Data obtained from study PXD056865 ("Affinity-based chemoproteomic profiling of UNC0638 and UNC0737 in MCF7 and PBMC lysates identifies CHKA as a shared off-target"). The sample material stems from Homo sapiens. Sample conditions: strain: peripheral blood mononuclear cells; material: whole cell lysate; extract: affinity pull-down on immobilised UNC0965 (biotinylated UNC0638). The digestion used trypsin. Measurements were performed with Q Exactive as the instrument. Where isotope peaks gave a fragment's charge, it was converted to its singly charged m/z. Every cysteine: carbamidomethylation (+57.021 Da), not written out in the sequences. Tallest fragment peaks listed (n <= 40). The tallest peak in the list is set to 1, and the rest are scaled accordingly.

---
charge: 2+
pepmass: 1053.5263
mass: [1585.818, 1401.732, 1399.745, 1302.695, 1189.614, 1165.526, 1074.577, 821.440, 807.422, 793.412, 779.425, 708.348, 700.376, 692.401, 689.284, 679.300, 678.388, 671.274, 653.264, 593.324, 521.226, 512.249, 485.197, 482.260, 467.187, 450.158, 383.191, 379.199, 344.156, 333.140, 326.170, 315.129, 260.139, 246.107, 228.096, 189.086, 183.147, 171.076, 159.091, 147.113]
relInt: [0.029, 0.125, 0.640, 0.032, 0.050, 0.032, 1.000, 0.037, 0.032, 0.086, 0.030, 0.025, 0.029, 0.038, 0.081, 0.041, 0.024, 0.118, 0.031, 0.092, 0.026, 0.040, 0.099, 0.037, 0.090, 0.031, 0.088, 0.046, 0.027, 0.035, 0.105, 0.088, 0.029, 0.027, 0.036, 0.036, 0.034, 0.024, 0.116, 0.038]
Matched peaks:
  147.113 y1 +K
  379.199 y3 +TM
  593.324 y5 +TL
  692.401 y6 +V
  821.440 y7 +E
  1074.577 y10 +PGV
  1189.614 y11 +D
  1302.695 y12 +L
  1399.745 y13 +P
  700.376 y13++
  1585.818 y14 +W
  793.412 y14++
  189.086 b2 +ST
  246.107 b3 +G
  333.140 b4 +S
  521.226 b6 +ST
  171.076 b2-H2O
  228.096 b3-H2O
  315.129 b4-H2O
  689.284 b7-H2O
  326.170 int. PLD
  383.191 int. LDPG
  482.260 int. PGVEV
  512.249 int. WPLD
  159.091 immonium W
Candidates, best first:
- STGSSTWPLDPGVEVTLTMK [0.99]
PTMs: none
Formula: C92H148N22O32S
Calculated monoisotopic mass: 2105.0351 Da
Share of listed intensity explained: 79%
Cleavages seen: 13 of 19
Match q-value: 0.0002
Source protein: Protein-arginine deiminase type-4 (PADI4, Q9UM07)
Taxon: Homo sapiens
Stretches of unproven order: S1-T2, S5-T6, P11-V13, T16-L17, T18-M19